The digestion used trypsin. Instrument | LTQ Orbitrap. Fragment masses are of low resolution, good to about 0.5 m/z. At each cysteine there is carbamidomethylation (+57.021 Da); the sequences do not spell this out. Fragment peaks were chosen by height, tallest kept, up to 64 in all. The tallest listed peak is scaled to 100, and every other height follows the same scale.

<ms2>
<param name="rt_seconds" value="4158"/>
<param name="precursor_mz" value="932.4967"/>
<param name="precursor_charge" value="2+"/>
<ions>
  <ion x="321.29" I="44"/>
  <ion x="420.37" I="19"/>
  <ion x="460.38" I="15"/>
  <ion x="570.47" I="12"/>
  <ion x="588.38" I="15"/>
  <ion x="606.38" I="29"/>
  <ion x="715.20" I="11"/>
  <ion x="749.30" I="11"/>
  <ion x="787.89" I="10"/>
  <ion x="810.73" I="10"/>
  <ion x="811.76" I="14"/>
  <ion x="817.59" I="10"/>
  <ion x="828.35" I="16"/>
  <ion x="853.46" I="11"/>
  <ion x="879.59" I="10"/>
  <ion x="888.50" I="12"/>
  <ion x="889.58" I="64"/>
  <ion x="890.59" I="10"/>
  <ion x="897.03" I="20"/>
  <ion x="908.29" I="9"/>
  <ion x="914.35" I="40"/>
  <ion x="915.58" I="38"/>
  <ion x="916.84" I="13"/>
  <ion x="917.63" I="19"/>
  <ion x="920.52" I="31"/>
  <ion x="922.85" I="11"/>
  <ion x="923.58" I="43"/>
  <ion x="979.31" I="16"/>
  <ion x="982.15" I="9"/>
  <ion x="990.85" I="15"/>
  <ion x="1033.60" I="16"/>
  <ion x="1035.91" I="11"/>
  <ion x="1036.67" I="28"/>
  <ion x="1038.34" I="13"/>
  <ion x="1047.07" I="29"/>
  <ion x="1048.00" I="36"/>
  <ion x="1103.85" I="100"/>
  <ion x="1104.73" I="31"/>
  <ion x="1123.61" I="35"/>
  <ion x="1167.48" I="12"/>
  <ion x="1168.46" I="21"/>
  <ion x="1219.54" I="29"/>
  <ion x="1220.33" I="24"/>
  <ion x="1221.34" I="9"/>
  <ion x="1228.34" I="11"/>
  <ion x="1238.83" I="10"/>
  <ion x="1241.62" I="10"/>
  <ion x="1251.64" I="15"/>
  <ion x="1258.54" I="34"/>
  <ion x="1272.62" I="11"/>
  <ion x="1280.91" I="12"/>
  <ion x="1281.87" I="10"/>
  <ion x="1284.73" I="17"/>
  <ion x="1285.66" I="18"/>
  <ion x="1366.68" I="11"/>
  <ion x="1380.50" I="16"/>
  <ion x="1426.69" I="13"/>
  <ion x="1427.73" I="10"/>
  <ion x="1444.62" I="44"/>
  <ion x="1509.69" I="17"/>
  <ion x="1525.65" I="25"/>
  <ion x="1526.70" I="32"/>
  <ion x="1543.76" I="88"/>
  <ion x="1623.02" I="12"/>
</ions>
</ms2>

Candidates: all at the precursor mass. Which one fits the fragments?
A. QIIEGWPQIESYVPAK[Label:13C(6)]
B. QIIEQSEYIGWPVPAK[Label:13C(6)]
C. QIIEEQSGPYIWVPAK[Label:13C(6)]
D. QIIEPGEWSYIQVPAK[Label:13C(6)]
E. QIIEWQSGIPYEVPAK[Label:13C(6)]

The answer is C.

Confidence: very strong
Explained peaks:
1543.76	b13
321.29	y3
1444.62	b12
923.58	precursor-H2O(2+)
1123.61	y10
1258.54	b11
1526.70	b13-NH3
606.38	y5
1036.67	y9
1525.65	b13-H2O
420.37	y4
1509.69	y13
1380.50	y12
828.35	b7
588.38	y5-H2O
1251.64	y11
1426.69	b12-H2O
1623.02	y14
1241.62	b11-NH3